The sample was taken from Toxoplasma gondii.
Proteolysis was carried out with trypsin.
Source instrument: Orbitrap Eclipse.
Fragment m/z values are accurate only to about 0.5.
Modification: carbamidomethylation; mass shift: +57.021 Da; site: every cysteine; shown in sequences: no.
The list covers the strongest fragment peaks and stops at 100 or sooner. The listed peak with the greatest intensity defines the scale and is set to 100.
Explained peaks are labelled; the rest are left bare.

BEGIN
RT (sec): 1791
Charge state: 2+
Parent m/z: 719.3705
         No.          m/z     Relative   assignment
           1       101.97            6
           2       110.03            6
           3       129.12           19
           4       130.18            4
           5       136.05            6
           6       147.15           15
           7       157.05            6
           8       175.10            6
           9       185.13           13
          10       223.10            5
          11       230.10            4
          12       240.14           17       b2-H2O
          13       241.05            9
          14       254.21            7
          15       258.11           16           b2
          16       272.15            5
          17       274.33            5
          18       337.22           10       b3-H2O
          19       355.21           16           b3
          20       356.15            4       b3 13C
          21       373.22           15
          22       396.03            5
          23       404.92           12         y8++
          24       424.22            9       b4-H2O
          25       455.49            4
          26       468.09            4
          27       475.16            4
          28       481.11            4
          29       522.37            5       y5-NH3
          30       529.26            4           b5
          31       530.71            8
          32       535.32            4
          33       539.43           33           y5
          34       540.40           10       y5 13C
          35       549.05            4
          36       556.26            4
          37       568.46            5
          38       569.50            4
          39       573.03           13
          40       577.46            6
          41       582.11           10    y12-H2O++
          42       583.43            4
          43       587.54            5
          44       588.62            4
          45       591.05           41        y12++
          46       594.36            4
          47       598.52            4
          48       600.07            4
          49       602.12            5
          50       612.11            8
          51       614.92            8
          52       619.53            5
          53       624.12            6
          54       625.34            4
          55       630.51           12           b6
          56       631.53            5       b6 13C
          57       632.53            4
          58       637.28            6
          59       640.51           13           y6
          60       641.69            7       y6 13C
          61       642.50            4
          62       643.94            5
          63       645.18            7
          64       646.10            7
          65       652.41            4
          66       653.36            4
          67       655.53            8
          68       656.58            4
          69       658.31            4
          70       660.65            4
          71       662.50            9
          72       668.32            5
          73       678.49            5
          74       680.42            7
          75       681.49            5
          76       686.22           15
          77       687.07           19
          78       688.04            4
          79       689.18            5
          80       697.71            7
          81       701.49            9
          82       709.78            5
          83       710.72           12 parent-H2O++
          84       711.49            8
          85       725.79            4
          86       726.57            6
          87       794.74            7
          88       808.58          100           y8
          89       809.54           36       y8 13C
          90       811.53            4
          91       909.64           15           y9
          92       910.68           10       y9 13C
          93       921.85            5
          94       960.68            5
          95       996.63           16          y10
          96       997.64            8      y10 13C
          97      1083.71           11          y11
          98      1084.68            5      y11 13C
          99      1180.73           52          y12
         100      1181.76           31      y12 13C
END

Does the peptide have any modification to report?
Modifications to report: none.

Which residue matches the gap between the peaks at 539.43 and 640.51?
A difference of 101.08 is observed; it matches threonine (T), residue mass 101.05.

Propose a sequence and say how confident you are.
EQPSSTPATPPGIR
Chance of being right: 0.99